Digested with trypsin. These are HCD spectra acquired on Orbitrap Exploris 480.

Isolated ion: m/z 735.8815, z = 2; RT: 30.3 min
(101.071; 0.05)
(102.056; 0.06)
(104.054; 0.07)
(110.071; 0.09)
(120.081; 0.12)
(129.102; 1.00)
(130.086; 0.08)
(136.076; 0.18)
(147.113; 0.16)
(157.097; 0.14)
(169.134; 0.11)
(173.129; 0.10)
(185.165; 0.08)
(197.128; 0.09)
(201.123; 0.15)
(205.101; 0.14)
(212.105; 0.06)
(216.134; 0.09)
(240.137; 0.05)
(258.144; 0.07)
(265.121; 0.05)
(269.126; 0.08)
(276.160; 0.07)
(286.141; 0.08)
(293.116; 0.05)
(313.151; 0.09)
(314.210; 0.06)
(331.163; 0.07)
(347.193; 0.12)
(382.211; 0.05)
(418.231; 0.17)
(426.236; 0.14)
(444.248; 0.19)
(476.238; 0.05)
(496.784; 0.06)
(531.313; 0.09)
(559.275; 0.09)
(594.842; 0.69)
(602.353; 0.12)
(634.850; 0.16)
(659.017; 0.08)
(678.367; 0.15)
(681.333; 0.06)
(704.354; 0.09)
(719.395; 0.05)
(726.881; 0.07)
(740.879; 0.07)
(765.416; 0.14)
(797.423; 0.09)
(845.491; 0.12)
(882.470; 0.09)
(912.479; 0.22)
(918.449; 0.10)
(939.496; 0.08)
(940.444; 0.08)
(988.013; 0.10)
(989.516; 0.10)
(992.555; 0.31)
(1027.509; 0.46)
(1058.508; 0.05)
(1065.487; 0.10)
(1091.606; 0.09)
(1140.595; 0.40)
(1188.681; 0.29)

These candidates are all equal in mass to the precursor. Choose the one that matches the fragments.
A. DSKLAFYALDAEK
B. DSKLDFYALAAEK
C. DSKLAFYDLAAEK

B (DSKLDFYALAAEK).

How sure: near certain, 99%
Ion assignments: y1-H2O = 129.10, y9 = 1027.51, y10 = 1140.60, y8 = 912.48, b4 = 444.25, immonium Y = 136.08, y4 = 418.23, y11++ = 634.85, y1 = 147.11, y12++ = 678.37, y7 = 765.42, b4-H2O = 426.24, immonium F = 120.08, y3 = 347.19, y6 = 602.35, b3-H2O = 313.15, y5 = 531.31, b5 = 559.28, y1-NH3 = 130.09, b8 = 940.44, p-H2O++ = 726.88, y2-H2O = 258.14, b3 = 331.16, y2 = 276.16, immonium E = 102.06